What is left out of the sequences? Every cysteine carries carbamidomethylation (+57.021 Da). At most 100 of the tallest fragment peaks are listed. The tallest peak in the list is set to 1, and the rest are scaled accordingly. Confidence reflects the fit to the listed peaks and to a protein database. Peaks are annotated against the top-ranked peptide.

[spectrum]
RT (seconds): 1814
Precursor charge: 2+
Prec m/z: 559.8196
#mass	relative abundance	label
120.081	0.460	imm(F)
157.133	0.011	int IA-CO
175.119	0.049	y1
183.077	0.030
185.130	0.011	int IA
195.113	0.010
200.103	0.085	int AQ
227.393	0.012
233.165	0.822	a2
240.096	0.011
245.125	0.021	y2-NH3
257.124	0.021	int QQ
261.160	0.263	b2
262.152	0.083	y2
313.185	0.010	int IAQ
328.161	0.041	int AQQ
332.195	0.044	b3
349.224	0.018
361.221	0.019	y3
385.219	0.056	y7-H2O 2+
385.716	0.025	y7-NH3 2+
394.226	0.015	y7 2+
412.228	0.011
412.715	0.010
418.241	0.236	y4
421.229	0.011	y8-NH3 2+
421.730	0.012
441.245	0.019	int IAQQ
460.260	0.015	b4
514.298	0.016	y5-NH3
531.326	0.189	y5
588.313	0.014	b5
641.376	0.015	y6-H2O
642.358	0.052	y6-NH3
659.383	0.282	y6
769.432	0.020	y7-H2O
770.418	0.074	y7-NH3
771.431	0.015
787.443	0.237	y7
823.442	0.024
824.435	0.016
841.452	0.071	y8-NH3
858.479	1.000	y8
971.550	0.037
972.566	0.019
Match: FIAQQLGVSR
Match probability: 0.99
Chemical formula: C50H83N15O14
Theoretical neutral mass: 1117.6244 Da
Error: +0.2 ppm
Residues whose order the peaks leave open: F1-I2

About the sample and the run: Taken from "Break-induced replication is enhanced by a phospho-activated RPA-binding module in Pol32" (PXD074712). Species in the dataset: Escherichia coli and Saccharomyces cerevisiae. Sample details: material: recombinant Trx-Pol32 RBM (aa 248-264) fusion protein expressed in E. coli; treatment: in vitro kinase reaction with TAP-tagged Cdc5. Cleaved with trypsin. Which instrument and fragmentation? Orbitrap Exploris 480 and HCD.